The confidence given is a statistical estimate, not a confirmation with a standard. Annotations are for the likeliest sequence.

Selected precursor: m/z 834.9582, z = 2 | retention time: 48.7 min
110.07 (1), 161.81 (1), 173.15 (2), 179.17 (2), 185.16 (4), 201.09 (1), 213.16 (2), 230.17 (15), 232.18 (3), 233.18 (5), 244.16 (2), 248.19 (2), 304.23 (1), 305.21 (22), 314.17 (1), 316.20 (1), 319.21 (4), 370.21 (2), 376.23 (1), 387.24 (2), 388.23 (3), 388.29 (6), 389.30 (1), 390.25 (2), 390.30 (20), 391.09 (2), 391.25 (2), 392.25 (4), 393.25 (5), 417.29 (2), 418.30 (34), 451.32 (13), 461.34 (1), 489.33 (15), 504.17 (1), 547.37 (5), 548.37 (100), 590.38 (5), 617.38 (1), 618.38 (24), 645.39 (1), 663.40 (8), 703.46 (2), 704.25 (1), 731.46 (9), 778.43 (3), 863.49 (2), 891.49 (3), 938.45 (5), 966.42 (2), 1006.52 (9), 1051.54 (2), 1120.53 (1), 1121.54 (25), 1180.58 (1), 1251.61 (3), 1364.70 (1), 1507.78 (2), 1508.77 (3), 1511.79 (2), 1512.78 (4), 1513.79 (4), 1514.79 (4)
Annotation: 548.37 y_2, 418.30 b_1, 1121.54 b_7, 618.38 b_3, 305.21 whole tag, 390.30 a_1, 489.33 b_2, 451.32 y_1, 731.46 b_4, 1006.52 b_6, 663.40 y_3, 590.38 a_3, 938.45 y_5, 778.43 y_4, 891.49 b_5, 1251.61 y_8, 703.46 a_4, 1051.54 y_6, 391.09 int. C[Carbamidomethyl]DD, 863.49 a_5, 1180.58 y_7, 645.39 y_3-H2O, 504.17 int. LC[Carbamidomethyl]DD, 314.17 int. AEL, 461.34 a_2, 201.09 int. AE
Best hit: [TMTpro]-IAELC[Carbamidomethyl]DDPK[TMTpro] (firm)
Formula: C60[13C]14H123N13[15N]4O23S | Precursor mass error: -1.9 ppm | Measured neutral mass: 1667.902 Da

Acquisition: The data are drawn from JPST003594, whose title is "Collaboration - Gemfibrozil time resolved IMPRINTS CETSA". Organism(s): Homo sapiens. Experimental condition: strain: PC3; fraction: 7. Digest: trypsin. Fragmentation was carried out by HCD, with Q Exactive as the instrument.